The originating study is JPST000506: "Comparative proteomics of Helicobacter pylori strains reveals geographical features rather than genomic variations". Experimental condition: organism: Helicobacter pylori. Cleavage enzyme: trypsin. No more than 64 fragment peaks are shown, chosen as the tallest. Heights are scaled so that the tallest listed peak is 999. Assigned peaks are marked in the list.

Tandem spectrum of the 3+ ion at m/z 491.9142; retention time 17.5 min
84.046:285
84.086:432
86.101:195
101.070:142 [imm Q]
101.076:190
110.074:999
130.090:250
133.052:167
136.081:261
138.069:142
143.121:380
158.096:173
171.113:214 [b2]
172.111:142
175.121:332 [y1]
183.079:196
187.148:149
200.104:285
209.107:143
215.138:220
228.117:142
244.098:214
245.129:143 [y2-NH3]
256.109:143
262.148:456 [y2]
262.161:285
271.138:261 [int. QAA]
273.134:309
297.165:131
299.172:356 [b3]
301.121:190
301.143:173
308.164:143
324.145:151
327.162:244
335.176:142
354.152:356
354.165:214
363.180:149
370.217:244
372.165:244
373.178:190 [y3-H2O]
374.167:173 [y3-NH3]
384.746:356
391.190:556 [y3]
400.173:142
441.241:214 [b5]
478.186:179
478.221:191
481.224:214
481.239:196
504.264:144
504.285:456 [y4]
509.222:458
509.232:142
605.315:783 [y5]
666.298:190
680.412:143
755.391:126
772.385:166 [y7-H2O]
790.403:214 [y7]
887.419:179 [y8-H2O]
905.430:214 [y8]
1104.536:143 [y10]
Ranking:
  AVQAAQDGQTLESR: 99%
Molecular formula: C59H100N20O24; Mass error: -0.8 ppm; Intensity explained: 33%; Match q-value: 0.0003; Protein's organism: Helicobacter pylori; Observed mass: 1472.721 Da